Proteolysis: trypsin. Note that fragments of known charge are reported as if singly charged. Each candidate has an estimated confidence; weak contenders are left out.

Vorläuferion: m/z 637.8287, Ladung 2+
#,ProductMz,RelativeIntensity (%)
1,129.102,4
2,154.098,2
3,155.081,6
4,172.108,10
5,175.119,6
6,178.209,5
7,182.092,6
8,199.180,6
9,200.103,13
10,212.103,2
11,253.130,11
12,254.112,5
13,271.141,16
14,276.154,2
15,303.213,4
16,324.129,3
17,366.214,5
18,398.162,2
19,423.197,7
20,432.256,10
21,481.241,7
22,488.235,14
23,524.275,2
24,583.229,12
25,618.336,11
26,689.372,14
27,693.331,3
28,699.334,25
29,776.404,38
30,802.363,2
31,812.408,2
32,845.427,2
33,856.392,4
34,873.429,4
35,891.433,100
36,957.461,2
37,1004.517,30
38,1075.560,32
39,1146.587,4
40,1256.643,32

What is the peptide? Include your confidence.
* QAALN[Deamidated]SAWSGLR | 99%

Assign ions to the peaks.
172.108 a2 | 175.119 y1 | 182.092 b2-H2O | 200.103 b2 | 253.130 b3-H2O | 254.112 b3-NH3 | 271.141 b3 | 366.214 b4-H2O | 432.256 y4 | 481.241 b5-H2O | 618.336 y5 | 689.372 y6 | 776.404 y7 | 873.429 y8-H2O | 891.433 y8 | 1004.517 y9 | 1075.560 y10 | 1146.587 y11

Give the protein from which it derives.
Spectrin beta chain (LOC113495669, A0A7E5VQ84, Trichoplusia ni), residues 927 to 938.

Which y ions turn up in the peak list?
y1, y4, y5, y6, y7, y8, y9, y10 and y11.

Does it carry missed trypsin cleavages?
The peptide contains none.